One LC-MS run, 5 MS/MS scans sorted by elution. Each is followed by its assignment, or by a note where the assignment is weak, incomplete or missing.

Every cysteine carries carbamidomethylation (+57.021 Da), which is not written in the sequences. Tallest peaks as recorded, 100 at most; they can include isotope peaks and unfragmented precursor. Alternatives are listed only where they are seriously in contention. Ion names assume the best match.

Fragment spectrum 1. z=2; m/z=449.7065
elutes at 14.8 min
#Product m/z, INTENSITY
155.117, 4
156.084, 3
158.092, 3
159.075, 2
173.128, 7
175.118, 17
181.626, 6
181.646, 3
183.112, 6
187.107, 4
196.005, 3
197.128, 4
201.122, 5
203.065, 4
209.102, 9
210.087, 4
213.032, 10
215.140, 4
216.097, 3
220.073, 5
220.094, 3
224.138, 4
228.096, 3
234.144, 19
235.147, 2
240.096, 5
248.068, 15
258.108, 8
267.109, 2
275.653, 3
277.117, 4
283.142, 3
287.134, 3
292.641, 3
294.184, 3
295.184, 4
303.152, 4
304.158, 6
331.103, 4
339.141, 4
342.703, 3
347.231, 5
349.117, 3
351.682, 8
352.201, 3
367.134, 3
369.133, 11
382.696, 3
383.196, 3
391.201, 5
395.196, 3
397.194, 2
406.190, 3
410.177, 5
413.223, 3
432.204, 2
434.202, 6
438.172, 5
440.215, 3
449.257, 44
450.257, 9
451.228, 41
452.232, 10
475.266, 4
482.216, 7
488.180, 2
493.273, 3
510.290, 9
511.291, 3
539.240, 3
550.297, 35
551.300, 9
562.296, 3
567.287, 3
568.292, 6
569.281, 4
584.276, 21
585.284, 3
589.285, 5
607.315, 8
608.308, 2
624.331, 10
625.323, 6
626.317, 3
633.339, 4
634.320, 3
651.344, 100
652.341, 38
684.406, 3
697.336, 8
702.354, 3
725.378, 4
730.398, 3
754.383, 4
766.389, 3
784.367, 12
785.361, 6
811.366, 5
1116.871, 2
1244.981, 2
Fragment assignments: 175.12 y1 +R, 304.16 y2 +E, 550.30 y4 +VF, 275.65 y4++, 651.34 y5 +T, 811.37 y6 +C, 406.19 y6++, 248.07 b2 +SC, 349.12 b3 +T, 158.09 y1-NH3, 287.13 y2-NH3, 434.20 y3-NH3, 633.34 y5-H2O, 634.32 y5-NH3, 331.10 b3-H2O, 220.07 a2, 551.30 y4 isotope, 652.34 y5 isotope
Top candidate: SCTVFER (almost certain, 98%)
PTMs: only the fixed ones; Calculated monoisotopic mass: 897.4015 Da; Explained intensity: 35%; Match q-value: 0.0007; Protein's organism: Saccharomyces cerevisiae

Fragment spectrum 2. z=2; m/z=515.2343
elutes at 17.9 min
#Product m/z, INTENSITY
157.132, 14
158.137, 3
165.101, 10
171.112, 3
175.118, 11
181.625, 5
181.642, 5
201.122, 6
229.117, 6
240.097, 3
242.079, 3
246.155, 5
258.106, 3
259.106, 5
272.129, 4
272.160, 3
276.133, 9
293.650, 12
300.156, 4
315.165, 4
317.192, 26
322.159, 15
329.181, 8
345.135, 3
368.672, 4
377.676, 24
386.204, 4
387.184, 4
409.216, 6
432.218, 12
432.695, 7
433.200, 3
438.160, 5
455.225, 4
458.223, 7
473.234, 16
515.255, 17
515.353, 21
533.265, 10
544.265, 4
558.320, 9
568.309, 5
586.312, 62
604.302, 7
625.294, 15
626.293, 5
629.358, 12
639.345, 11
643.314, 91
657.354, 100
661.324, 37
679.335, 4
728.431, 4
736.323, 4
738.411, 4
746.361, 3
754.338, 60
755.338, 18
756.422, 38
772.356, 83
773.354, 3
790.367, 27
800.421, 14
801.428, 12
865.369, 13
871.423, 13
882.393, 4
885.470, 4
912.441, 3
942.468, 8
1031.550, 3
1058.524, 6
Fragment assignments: 175.12 y1 +R, 409.22 y3 +SF, 625.29 y5 +SE, 754.34 y6 +E, 377.68 y6++, 882.39 y7 +Q, 276.13 b2 +FQ, 736.32 y6-H2O, 368.67 y6-H2O++, 865.37 y7-NH3, 432.70 y7-H2O++, 259.11 b2-NH3, 433.20 y7-H2O++ isotope, 626.29 y5 isotope, 755.34 y6 isotope
Top candidate: FQESESFR (almost certain, 98%)
PTMs: none; Calculated monoisotopic mass: 1028.4563 Da; Explained intensity: 19%; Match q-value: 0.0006; Protein's organism: Saccharomyces cerevisiae

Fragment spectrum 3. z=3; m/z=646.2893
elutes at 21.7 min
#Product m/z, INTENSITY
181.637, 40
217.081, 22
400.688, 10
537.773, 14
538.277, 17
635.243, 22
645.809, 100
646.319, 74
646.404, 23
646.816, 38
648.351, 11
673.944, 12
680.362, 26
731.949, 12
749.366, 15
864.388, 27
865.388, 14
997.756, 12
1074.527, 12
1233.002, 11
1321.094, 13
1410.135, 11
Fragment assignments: 749.37 y7, 864.39 y8 +D, 635.24 b5, 865.39 y8 isotope
Top candidate: RESM[+15.9949]DPNNLDTDLDSAK (about even, 60%)

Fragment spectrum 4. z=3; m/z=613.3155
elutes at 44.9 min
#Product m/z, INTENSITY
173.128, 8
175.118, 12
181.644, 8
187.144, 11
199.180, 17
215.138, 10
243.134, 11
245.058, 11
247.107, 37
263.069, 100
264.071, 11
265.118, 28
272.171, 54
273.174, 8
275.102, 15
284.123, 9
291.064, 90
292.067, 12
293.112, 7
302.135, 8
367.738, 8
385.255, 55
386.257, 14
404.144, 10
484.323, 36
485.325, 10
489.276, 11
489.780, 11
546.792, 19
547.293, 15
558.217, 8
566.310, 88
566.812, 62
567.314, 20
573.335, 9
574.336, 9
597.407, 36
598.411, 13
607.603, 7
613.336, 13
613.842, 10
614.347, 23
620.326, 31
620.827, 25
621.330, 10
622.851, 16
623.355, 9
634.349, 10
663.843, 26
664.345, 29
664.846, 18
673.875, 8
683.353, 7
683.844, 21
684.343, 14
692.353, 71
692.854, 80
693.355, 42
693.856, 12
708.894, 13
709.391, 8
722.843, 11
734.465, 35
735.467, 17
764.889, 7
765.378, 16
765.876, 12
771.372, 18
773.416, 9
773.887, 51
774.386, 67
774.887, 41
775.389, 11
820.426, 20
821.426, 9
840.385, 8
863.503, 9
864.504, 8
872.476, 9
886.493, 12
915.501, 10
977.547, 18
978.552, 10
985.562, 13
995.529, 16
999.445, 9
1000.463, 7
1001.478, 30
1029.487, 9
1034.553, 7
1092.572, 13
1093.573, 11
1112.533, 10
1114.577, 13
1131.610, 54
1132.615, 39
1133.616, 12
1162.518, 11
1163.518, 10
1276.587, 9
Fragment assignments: 634.35 y5, 820.43 y6 +W, 1034.55 y8 +TL, 1131.61 y9 +P, 566.31 y9++, 622.85 y10++ +I, 708.89 y12++ +AT, 773.42 y13++ +E, 293.11 b2 +EY, 915.50 y7-H2O, 1114.58 y9-NH3, 275.10 b2-H2O, 404.14 b3-H2O, 265.12 a2, 566.81 y9++ isotope, 567.31 y9++ 2nd isotope, 623.36 y10++ isotope, 709.39 y12++ isotope, 821.43 y6 isotope, 1132.62 y9 isotope, 1133.62 y9 2nd isotope
Top candidate: EYEATIPTLWETTRK (almost certain, 99%)
PTMs: none; Calculated monoisotopic mass: 1836.9258 Da; Explained intensity: 22%; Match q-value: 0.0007; Protein's organism: Saccharomyces cerevisiae

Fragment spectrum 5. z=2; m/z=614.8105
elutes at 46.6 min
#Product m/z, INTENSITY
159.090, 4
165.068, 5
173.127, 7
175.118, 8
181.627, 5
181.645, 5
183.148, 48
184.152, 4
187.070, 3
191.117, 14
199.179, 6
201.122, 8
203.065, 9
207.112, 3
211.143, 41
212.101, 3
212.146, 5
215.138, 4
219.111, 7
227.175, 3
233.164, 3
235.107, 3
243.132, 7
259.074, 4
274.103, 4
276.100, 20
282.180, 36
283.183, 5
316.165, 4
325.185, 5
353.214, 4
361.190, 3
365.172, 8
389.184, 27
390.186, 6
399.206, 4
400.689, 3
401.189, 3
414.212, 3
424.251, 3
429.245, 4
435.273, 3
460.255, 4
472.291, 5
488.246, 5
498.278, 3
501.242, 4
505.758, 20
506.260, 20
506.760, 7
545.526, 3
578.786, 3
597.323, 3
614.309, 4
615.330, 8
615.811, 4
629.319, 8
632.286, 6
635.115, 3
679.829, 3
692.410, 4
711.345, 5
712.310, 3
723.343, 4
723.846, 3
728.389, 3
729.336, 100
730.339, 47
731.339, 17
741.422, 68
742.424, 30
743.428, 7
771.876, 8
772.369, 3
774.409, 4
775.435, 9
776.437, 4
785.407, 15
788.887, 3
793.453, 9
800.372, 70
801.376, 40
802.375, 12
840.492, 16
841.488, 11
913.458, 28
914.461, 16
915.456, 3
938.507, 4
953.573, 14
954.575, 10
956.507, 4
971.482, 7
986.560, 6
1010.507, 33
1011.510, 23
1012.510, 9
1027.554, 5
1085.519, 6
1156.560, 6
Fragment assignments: 175.12 y1 +R, 501.24 y3 +YY, 632.29 y4 +M, 729.34 y5 +P, 365.17 y5++, 800.37 y6 +A, 400.69 y6++, 913.46 y7 +L, 1010.51 y8 +P, 505.76 y8++, 219.11 b2 +FA, 316.17 b3 +P, 429.25 b4 +L, 712.31 y5-NH3, 191.12 a2, 282.18 int(APL), 353.21 int(APLA), 283.18 int(APL) isotope, 506.26 y8++ isotope, 506.76 y8++ 2nd isotope, 730.34 y5 isotope, 731.34 y5 2nd isotope, 801.38 y6 isotope, 802.38 y6 2nd isotope, 914.46 y7 isotope, 1011.51 y8 isotope, 1012.51 y8 2nd isotope
Top candidate: FAPLAPMYYR (almost certain, 99%)
PTMs: none; Calculated monoisotopic mass: 1227.6111 Da; Explained intensity: 48%; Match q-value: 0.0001; Protein's organism: Saccharomyces cerevisiae

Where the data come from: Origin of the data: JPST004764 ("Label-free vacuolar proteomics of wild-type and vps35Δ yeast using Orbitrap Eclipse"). Biological source: Saccharomyces cerevisiae. Experimental condition: strain: BY4741; material: isolated vacuoles; genotype: vps35 deletion; time: stationary phase. Digestion enzyme: trypsin. Recorded with HCD fragmentation (instrument: Orbitrap Eclipse).